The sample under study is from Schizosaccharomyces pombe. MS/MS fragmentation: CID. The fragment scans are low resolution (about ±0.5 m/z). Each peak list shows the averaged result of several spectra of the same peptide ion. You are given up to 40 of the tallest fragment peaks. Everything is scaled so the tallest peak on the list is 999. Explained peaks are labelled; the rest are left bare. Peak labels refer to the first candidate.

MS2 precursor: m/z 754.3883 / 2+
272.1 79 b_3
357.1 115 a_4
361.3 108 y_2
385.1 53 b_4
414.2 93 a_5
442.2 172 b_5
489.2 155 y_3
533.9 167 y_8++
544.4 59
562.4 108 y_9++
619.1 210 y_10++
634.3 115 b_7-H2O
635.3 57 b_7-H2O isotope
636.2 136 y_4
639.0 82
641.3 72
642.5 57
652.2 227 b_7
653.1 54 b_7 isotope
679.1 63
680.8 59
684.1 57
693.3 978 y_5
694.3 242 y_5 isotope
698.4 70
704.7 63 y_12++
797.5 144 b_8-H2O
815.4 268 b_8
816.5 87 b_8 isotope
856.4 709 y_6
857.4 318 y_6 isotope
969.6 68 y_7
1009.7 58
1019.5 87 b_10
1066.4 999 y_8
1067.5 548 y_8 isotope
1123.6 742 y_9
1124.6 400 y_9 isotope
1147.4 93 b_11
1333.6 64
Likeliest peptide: VGDLGPIYGFQWR
How sure: near certain, 99%
Modifications: none | Elemental formula: C72H102N18O18 | Intensity explained: 92% | Backbone bonds with an ion: 10 of 12 | Protein match: Probable thymidylate synthase (SPAC15E1.04, Q9UTI7) | Residues: 430-442